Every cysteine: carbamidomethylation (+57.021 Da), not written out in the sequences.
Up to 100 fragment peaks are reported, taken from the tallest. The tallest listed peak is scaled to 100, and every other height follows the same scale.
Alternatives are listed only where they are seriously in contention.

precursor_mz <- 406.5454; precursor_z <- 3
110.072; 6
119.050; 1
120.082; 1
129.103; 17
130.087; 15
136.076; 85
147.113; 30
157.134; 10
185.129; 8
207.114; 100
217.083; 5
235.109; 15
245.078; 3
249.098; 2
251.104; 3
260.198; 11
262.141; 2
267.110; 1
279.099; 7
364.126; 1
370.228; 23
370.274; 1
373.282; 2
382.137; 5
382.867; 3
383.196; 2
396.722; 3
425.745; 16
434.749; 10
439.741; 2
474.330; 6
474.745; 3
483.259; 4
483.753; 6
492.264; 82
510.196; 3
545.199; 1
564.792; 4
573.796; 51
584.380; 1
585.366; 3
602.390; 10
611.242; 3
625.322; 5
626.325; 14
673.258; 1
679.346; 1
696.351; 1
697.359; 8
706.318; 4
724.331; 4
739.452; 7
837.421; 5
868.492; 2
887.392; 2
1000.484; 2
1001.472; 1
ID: AYDEHQTLLK
Certainty: 0.99
Monoisotopic mass: 1216.6088 Da | Mass error: +4.6 ppm | Intensity explained: 86% | Bonds covered: 9 of 9 | Source protein: Pre-mRNA-processing factor 39 (PRPF39, Q86UA1) | Species: Homo sapiens | Precursor neutral mass: 1216.614 Da
Peak annotations:
207.114: a2
136.076: immonium Y
492.264: y8++
573.796: y9++
147.113: y1
370.228: y6++
129.103: y1-H2O
425.745: y7-H2O++
130.087: y1-NH3
235.109: b2
260.198: y2
434.749: y7++
602.390: y5
279.099: internal-YD
739.452: y6
483.753: y8-NH3++
474.330: y4
110.072: immonium H
382.137: internal-DEH
217.083: internal-DE-CO
483.259: y8-H2O++
564.792: y9-H2O++
510.196: internal-DEHQ
245.078: internal-DE
251.104: internal-YD-CO
585.366: y5-NH3
382.867: y9+++
249.098: internal-EH-H2O
373.282: y3
868.492: y7
267.110: internal-EH
584.380: y5-H2O
364.126: internal-DEH-H2O
545.199: internal-YDEH

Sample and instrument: Taxonomy: Homo sapiens. How were the ions fragmented? By HCD.